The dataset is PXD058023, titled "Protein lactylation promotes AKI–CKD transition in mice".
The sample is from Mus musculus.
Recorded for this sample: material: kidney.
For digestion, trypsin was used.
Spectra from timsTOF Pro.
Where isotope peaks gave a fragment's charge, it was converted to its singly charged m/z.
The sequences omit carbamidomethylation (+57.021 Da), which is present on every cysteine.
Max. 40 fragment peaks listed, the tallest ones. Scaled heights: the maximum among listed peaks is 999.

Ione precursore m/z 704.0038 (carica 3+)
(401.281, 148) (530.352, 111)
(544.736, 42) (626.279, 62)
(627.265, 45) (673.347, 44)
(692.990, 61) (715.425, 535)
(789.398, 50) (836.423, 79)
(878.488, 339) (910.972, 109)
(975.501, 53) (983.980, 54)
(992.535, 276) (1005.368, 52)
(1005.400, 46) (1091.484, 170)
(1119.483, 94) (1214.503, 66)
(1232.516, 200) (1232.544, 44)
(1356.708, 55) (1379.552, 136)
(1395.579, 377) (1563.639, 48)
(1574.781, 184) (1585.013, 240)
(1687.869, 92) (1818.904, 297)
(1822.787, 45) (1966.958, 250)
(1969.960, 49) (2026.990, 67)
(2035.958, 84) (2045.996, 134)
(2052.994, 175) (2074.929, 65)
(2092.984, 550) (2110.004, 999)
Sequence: GSMM(+15.99)LW(+31.99)HNLNYWQLLR (confidence 0.50); GSM(+15.99)MLW(+31.99)HNLNYWQLLR (confidence 0.40)
These differ only in where the modification sits.
Protein: Peroxisomal carnitine O-octanoyltransferase (Crot, Q9DC50) | Protein positions: 125-140 | Neutral mass: 2108.990 Da
Explained peaks for the leading candidate: {"y3": 401.281, "y5": 715.425, "y6": 878.488, "y7-NH3": 975.501, "y7": 992.535, "b8": 1005.400, "b10-H2O": 1214.503, "b10": 1232.516, "y10": 1356.708, "b11": 1395.579, "b12-H2O": 1563.639, "y11": 1574.781, "y12": 1687.869, "b14": 1822.787, "y15-NH3": 2035.958, "y15": 2052.994, "precursor": 2110.004}